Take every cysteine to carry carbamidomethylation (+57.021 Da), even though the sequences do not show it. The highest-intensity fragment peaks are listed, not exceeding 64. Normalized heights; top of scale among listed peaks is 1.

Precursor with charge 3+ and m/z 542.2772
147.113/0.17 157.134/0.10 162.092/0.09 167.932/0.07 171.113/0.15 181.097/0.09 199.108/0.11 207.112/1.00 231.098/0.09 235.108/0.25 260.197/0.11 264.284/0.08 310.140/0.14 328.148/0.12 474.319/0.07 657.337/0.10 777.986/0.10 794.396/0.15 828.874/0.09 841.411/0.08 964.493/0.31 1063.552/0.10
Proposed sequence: YAPTEVGLHEMHIK
Estimated probability: 99%
PTMs: none | Elemental formula: C73H113N19O21S | Calculated monoisotopic mass: 1623.8079 Da | Error: +1.1 ppm | Share of listed intensity explained: 78% | Bond coverage: 6 of 13 | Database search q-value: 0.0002 | Source protein: Filamin-B (FLNB, O75369) | Measured neutral mass: 1623.810 Da | Residues the ladder does not order: Y1-A2, P3-V6, G7-L8, E10-H12
Interpreted peaks: y1 147.113, y2 260.197, y5 657.337, y6 794.396, y8 964.493, b2 235.108, a2 207.112, int GL 171.113, int PT-H2O 181.097, int PT 199.108, int TE 231.098, int PTE-H2O 310.140, int PTE 328.148

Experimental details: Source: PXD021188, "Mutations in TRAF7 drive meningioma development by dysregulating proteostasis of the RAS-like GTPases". Sample organism: Homo sapiens. Recorded for this sample: material: primary meningeal cells; extract: tryptic digest, total proteome. Proteolytic enzyme: trypsin. The data come from Q Exactive HF.